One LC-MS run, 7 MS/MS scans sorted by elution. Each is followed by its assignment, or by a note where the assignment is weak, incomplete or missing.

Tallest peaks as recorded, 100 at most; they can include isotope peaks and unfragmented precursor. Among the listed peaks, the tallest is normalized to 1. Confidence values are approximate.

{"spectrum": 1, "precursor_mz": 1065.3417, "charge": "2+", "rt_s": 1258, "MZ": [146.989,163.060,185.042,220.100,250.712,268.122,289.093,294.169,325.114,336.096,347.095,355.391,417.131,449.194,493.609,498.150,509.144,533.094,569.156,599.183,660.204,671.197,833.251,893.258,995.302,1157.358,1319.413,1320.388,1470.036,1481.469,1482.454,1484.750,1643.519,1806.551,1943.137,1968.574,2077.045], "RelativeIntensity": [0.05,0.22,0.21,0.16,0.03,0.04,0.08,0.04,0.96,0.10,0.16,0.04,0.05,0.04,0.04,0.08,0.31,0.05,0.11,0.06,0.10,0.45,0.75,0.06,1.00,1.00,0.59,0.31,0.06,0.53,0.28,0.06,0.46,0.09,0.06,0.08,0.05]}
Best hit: not identified
Observed mass: 2128.669 Da

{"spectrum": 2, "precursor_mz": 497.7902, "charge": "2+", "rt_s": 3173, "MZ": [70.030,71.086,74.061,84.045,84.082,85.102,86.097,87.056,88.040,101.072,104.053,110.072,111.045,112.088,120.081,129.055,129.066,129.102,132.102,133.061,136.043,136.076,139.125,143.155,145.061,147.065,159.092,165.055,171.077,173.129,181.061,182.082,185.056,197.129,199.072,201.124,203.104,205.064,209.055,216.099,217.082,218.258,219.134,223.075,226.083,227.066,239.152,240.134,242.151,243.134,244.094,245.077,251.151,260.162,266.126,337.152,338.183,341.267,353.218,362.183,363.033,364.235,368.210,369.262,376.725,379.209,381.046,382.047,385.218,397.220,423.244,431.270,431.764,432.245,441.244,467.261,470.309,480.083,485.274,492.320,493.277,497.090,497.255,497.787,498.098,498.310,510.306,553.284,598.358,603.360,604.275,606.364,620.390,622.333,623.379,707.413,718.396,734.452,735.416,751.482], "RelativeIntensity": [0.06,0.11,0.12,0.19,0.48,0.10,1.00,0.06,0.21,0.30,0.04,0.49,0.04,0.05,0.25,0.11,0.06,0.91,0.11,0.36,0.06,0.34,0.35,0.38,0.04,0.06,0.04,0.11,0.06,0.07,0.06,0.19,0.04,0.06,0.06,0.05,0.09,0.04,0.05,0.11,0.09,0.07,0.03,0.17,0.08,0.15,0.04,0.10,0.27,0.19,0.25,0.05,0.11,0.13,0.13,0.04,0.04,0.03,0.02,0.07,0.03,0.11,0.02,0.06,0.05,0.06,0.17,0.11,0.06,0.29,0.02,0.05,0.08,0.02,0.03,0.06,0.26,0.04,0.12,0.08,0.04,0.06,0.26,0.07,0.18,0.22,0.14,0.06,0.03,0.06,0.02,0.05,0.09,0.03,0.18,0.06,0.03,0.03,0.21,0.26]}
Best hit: DQKLLHQL
Estimated probability: 0.95
Formula: C44H75N13O13 | Precursor error: +5.1 ppm | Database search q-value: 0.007 | Observed mass: 993.566 Da
Peaks accounted for: Imm-Q-NH3 84.045, Imm-K-NH3 84.082, Imm-L/I 86.097, a1 88.040, Imm-Q 101.072, Imm-H 110.072, y1 132.102, a2 216.099, b2-H2O 226.083, b2-NH3 227.066, y2-H2O 242.151, y2-NH3 243.134, b2 244.094, y2 260.162, int(LLH) 364.235, b6 2+ 368.210, y3-H2O 379.209, y3 397.220, y7-NH3 2+ 431.764, b7 2+ 432.245, b4-H2O 467.261, b4 485.274, y4-NH3 493.277, precursor 2+ 497.787, y4 510.306, b5 598.358, y5-NH3 606.364, y5 623.379, b6-NH3 718.396, y6-NH3 734.452, b6 735.416, y6 751.482

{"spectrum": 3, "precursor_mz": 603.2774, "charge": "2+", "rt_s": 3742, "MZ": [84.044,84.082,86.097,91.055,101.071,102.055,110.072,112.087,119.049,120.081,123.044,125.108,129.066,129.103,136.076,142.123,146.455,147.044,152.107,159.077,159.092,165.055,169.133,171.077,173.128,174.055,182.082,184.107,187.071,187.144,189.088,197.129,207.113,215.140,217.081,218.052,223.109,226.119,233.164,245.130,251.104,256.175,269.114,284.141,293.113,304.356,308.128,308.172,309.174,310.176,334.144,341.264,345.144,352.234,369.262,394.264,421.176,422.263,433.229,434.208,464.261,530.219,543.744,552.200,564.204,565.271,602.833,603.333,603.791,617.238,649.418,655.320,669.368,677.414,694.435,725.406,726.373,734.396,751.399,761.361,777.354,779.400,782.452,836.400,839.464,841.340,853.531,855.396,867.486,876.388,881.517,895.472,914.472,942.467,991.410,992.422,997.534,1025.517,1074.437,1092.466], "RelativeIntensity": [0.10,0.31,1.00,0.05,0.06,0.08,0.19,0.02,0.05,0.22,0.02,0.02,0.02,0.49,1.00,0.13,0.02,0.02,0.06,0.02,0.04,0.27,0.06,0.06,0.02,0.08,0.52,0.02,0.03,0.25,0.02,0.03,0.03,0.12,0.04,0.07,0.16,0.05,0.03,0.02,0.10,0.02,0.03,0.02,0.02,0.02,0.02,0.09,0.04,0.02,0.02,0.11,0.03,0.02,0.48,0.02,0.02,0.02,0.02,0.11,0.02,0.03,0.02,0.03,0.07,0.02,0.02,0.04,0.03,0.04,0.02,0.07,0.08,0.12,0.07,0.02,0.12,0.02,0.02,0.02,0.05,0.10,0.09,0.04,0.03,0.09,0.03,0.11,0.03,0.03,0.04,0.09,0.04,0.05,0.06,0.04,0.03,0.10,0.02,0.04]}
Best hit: no reliable match
Observed mass: 1204.540 Da

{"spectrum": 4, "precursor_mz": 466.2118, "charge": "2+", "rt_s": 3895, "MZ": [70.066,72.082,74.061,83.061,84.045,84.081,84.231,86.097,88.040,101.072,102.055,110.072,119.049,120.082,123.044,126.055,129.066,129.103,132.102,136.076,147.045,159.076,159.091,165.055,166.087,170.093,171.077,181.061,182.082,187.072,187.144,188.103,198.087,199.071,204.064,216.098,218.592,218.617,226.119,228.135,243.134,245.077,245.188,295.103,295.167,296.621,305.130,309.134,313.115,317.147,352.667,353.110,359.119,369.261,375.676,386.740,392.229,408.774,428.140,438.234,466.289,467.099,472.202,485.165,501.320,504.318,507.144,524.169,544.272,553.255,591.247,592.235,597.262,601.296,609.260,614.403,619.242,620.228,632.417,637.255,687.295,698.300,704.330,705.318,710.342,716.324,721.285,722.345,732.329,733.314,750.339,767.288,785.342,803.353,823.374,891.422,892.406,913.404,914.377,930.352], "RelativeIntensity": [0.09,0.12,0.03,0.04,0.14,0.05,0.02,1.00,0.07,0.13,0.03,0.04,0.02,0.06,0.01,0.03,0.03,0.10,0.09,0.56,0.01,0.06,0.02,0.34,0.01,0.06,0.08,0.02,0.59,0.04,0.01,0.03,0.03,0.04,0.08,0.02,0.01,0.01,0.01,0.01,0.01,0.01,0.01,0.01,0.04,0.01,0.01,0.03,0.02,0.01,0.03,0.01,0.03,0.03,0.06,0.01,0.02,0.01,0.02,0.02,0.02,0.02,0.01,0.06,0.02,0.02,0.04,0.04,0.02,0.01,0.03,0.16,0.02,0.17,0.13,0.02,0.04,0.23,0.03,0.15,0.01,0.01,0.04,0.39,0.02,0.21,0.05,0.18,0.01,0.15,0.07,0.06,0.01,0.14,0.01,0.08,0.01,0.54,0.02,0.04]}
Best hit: no reliable match
Observed mass: 930.409 Da

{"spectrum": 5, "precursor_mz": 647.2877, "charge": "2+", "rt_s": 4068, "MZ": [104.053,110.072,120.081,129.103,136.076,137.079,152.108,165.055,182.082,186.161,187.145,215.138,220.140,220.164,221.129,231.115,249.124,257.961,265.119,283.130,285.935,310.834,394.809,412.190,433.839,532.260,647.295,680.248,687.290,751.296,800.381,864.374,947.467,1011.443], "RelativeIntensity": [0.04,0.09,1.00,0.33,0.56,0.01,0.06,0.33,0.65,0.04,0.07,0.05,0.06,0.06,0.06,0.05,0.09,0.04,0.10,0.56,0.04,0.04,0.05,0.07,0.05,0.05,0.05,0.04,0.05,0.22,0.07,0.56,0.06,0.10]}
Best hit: KSM(+15.99)SDDALFTY
Estimated probability: 0.95
Formula: C56H84N12O21S | Precursor error: +1.1 ppm | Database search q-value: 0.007 | Observed mass: 1292.561 Da
Peaks accounted for: Imm-M 104.053, Imm-F 120.081, Imm-Y 136.076, Imm-Y iso1 137.079, y1 182.082, int(FT-CO) 221.129, int(FT-H2O) 231.115, int(FT) 249.124, y2-H2O 265.119, y2 283.130, y3-H2O 412.190, b6 680.248, b7-CH4SO 687.290, b7 751.296, b8-CH4SO 800.381, b8 864.374, b9 1011.443

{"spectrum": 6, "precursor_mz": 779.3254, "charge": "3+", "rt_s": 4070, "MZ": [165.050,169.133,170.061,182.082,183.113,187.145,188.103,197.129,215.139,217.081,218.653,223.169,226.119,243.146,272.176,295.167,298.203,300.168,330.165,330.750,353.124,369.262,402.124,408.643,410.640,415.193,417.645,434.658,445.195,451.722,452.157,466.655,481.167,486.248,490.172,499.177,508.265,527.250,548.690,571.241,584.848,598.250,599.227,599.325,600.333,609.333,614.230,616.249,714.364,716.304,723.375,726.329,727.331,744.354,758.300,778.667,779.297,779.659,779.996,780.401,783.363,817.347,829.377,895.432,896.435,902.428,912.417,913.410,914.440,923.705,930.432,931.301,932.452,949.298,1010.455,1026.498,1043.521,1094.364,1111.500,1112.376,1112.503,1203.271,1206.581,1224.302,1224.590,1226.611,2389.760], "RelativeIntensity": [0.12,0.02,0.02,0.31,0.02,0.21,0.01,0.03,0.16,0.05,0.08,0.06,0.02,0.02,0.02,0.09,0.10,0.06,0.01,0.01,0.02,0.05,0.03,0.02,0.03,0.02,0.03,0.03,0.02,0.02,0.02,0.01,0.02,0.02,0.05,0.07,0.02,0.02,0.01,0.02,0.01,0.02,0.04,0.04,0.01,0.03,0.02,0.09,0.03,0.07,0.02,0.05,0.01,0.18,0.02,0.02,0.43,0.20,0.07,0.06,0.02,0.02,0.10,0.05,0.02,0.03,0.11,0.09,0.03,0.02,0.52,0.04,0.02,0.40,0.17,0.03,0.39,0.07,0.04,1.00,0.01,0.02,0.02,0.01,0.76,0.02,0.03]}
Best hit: unassigned
Observed mass: 2334.954 Da

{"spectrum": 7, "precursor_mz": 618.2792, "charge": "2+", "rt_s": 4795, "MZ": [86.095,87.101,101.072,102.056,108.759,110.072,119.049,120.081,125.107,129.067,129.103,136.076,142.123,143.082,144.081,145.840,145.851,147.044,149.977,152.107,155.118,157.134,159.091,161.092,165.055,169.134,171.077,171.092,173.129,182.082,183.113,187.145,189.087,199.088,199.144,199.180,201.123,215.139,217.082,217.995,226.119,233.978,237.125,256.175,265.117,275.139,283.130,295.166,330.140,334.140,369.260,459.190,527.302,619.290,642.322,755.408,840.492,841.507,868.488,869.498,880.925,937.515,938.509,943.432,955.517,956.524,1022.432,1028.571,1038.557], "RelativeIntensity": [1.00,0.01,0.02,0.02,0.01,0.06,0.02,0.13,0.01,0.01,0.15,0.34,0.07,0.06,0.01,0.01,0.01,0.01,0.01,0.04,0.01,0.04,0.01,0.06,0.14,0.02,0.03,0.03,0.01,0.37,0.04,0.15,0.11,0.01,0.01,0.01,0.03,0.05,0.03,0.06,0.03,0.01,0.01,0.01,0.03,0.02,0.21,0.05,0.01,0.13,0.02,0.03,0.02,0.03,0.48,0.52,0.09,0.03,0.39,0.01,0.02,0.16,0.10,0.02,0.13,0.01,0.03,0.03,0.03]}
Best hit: no reliable match
Observed mass: 1234.544 Da

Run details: The sample was prepared from Homo sapiens. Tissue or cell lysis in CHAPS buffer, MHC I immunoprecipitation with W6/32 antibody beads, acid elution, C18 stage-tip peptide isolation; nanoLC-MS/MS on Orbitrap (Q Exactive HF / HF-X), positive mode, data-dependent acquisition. The sample: extract: MHC class I immunoprecipitated peptides. Keep in mind that nobody digested this sample with a protease before measuring it.